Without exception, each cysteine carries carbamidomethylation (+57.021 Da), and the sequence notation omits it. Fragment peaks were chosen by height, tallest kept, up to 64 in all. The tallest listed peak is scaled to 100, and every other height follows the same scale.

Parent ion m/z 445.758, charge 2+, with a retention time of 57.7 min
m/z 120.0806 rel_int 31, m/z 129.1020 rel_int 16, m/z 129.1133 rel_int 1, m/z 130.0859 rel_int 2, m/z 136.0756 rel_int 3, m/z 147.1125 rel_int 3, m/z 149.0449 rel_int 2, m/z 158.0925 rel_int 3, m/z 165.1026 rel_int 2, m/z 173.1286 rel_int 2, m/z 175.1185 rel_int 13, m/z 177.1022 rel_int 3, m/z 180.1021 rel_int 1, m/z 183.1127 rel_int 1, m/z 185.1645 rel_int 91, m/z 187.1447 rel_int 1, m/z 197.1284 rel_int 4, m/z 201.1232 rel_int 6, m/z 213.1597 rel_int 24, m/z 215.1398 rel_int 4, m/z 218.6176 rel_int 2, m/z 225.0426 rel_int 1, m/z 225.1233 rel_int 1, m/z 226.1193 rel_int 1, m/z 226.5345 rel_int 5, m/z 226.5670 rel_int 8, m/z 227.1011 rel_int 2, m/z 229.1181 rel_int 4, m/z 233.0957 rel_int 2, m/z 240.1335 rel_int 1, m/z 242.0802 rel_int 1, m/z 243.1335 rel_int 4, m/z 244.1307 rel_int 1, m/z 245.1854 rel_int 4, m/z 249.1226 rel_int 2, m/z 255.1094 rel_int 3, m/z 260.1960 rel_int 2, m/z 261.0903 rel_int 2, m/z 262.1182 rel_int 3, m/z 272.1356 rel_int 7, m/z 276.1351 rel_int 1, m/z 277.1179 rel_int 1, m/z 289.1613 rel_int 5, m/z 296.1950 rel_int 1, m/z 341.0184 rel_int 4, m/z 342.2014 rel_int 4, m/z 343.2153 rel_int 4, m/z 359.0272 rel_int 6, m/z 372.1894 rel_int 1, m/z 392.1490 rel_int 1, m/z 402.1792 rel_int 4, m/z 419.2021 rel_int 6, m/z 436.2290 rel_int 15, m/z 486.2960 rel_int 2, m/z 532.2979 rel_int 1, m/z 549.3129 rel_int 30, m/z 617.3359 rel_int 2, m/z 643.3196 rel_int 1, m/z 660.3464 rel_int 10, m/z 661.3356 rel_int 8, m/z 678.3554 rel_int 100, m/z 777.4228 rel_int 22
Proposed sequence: LVELFNR
Conf.: high, 99%
PTMs: none | Formula: C41H67N11O11 | Explained intensity: 77% | Bond coverage: 6 of 6 | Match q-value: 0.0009 | From protein: ABC-type dipeptide/oligopeptide/nickel transport system, permease component (Ferpe_1460, H9UDD6) | Protein positions: 575-581 | Precursor neutral mass: 889.501 Da | Order not fixed by the main ion series: none
Interpreted peaks: {"120.0806": "imm. F", "129.1133": "imm. R", "158.0925": "y_1-NH3+", "175.1185": "y_1+", "185.1645": "a_2+", "201.1232": "internal VE-CO", "213.1597": "b_2+", "215.1398": "internal EL-CO", "225.1233": "internal EL-H2O", "229.1181": "internal VE", "243.1335": "internal EL", "262.1182": "internal FN", "272.1356": "y_2-NH3+", "289.1613": "y_2+", "342.2014": "b_3+", "419.2021": "y_3-NH3+", "436.2290": "y_3+", "549.3129": "y_4+", "660.3464": "y_5-H2O+", "678.3554": "y_5+", "777.4228": "y_6+"}

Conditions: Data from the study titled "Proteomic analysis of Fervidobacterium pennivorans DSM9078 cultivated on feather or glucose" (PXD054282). Species sampled: Fervidobacterium pennivorans DSM 9078. Sample details: strain: DSM 9078; genome: CP003260. Protein digestion was performed with trypsin. Measurements were performed with Orbitrap Exploris 480 as the instrument.